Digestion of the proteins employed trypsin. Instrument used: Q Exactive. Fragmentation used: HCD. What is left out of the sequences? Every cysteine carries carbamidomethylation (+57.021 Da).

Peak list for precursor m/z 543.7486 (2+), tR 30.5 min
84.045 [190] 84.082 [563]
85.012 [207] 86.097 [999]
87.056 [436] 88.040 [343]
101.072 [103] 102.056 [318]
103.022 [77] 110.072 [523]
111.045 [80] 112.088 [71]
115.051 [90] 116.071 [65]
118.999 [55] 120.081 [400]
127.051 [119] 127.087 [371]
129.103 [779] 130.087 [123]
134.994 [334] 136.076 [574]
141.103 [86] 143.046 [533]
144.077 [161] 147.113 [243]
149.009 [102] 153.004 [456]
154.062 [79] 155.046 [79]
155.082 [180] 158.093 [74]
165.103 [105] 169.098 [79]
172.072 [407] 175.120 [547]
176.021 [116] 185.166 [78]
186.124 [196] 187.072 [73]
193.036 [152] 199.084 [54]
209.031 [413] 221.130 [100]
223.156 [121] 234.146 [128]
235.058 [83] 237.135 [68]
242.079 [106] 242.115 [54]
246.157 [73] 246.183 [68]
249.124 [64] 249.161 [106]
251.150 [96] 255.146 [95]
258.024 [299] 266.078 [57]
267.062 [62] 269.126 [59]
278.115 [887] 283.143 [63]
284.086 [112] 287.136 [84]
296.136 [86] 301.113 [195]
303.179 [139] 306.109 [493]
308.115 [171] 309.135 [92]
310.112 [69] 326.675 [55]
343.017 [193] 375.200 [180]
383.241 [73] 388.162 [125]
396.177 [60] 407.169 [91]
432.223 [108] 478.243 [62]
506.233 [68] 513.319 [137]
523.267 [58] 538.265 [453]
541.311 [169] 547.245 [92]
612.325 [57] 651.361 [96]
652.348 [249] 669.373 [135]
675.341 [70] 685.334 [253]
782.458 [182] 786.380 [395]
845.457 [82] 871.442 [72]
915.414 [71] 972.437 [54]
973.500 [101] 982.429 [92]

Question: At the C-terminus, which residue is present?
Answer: Arginine, symbol R.

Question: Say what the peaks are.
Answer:
175.120 → y1 +R
375.200 → y3 +AE
538.265 → y4 +Y
685.334 → y5 +F
786.380 → y6 +T
972.437 → y8 +GE
172.072 → b2 +NG
301.113 → b3 +E
158.093 → y1-NH3
287.136 → y2-NH3
154.062 → b2-H2O
155.046 → b2-NH3
284.086 → b3-NH3
87.056 → a1
144.077 → a2
84.045 → Imm-E-H2O
102.056 → Imm-E
112.088 → Imm-R-NH3
120.081 → Imm-F
136.076 → Imm-Y

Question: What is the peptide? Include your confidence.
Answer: NGETFYAER
Reliability: very high
Other candidates: n/a

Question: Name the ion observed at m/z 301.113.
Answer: The ion observed at m/z 301.113 is b3. It represents the first 3 residues (NGE), charge 1+.

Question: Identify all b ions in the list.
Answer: b2 and b3.